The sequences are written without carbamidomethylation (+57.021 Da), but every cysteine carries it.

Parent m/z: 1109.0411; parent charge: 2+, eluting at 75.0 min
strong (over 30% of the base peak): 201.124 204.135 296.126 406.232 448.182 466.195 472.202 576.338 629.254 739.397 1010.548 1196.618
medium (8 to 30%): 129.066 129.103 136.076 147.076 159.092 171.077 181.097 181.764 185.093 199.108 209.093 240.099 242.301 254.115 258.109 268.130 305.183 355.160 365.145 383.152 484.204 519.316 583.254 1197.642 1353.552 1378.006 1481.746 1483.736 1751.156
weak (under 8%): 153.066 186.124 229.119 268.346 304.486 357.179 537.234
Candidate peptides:
* EPSSTYAADVWGTLYGLTTGK (probable)
Formula: C100H149N23O34 | Theoretical neutral mass: 2216.0637 Da | Mass error: +1.8 ppm | Bond coverage: 9 of 20 | From protein: Peptidase M16 domain-containing protein (TPE_0593, S6A825) | Position in protein: 293-313 | Neutral mass: 2216.068 Da | Stretches of unproven order: E1-A7, A8-V10, G12-L14, G20-K21
Ion assignments: 129.103 y1-H2O; 136.076 imm. Y; 159.092 imm. W; 185.093 int PS; 186.124 y2-H2O; 199.108 a2; 204.135 y2; 209.093 b2-H2O; 258.109 int AAD; 296.126 b3-H2O; 305.183 y3; 357.179 int AADV; 383.152 b4-H2O; 406.232 y4; 484.204 b5-H2O; 519.316 y5; 576.338 y6; 739.397 y7; 1010.548 y10; 1196.618 y11; 1481.746 y14

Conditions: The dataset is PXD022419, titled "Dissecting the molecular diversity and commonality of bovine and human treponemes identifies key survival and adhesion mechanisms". Sample details: organism: Treponema pedis; material: cell pellet. Proteins were digested with trypsin. Source instrument: Q Exactive.